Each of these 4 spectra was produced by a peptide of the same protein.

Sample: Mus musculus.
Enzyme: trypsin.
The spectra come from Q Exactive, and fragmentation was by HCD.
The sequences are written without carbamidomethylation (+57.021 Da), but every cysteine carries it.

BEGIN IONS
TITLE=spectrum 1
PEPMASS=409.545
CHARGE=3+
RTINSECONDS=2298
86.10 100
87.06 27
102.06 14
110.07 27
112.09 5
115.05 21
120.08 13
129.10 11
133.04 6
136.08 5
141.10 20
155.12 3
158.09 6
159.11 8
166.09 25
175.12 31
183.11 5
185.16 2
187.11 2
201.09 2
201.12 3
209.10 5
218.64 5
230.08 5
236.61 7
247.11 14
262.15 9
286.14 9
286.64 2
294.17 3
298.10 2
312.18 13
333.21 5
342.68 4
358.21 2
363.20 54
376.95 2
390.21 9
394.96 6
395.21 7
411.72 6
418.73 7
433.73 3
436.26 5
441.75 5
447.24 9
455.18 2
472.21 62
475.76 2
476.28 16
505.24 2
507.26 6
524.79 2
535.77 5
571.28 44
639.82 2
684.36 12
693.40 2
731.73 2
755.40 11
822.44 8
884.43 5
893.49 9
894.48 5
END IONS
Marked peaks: 86.10 imm(L/I), 112.09 imm(R-NH3), 120.08 imm(F), 158.09 y1-NH3, 175.12 y1, 183.11 b2-CH4SO, 247.11 b2, 262.15 y2, 363.20 y3, 476.28 y4, 505.24 int. FDK[GG]
Best hit: VM[Oxidation]FDK[GG]ITSR
Certainty: 99%

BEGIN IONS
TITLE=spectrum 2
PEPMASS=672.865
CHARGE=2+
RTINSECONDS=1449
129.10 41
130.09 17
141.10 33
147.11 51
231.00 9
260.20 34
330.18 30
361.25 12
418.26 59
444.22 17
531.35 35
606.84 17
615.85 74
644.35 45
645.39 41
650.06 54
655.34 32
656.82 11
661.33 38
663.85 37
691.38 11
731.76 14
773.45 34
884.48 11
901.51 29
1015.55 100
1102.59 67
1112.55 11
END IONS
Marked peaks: 129.10 y1-H2O, 130.09 y1-NH3, 147.11 y1, 260.20 y2, 330.18 b2, 361.25 y3, 418.26 y4, 444.22 b3, 531.35 y5, 645.39 y6, 663.85 precursor-H2O(2+), 773.45 y7, 884.48 y8-NH3, 901.51 y8, 1015.55 y9, 1102.59 y10
Best hit: K[GG]SNQQNLGTIK
Certainty: 99%

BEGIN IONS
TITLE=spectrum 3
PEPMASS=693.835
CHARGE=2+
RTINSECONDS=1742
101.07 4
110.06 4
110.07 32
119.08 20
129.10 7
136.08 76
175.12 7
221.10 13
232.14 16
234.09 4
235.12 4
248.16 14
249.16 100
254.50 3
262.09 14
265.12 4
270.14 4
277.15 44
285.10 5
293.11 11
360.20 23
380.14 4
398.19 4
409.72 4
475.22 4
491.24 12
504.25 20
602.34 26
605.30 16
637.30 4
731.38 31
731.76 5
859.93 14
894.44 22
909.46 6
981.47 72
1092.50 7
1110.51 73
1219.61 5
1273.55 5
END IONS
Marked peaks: 101.07 imm(Q), 136.08 imm(Y), 175.12 y1, 232.14 y2, 249.16 a2, 265.12 int. YE-CO, 277.15 b2, 293.11 int. YE, 360.20 y3, 380.14 int. YES, 475.22 b4-H2O, 491.24 y7(2+), 602.34 y4, 637.30 y9(2+), 731.38 y5, 894.44 y6, 981.47 y7, 1092.50 y8-H2O, 1110.51 y8
Best hit: LYESYEK[GG]QGR
Certainty: 99%

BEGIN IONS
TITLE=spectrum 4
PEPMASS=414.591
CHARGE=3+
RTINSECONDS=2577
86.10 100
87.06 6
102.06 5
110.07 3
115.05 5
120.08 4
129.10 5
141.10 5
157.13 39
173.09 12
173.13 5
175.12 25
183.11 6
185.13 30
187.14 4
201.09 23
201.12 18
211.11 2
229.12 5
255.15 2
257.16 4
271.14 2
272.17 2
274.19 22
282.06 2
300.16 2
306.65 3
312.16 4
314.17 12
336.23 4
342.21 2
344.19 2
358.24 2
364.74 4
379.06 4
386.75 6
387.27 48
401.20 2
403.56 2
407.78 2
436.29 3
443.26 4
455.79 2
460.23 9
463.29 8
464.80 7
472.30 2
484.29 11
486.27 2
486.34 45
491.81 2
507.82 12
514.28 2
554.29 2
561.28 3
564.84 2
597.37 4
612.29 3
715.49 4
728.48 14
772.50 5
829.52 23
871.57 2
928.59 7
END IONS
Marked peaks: 86.10 imm(L/I), 102.06 imm(E), 157.13 a2, 173.09 int. AE-CO, 173.13 int. VT-CO, 175.12 y1, 183.11 int. VT-H2O, 185.13 b2, 201.09 int. AE, 201.12 int. VT, 211.11 int. EV-H2O, 229.12 int. EV, 257.16 y2-NH3, 274.19 y2, 300.16 int. AEV, 314.17 b3, 342.21 int. K[GG]V, 344.19 int. TK[GG], 364.74 y5(2+), 387.27 y3, 401.20 int. AEVT, 443.26 int. VTK[GG], 455.79 y7-H2O(2+), 464.80 y7(2+), 486.34 y4, 514.28 b5, 564.84 y9(2+), 728.48 y5, 829.52 y6, 928.59 y7
Best hit: LAEVTK[GG]VIVR
Certainty: 99%

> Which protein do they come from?
Ribonucleoside-diphosphate reductase large subunit (Rrm1, P07742).

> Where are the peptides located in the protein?
VMFDKITSR (13-21), LYESYEKQGR (370-379), KSNQQNLGTIK (414-424), LAEVTKVIVR (466-475).

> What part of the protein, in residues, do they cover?
40 out of 792 residues (5%).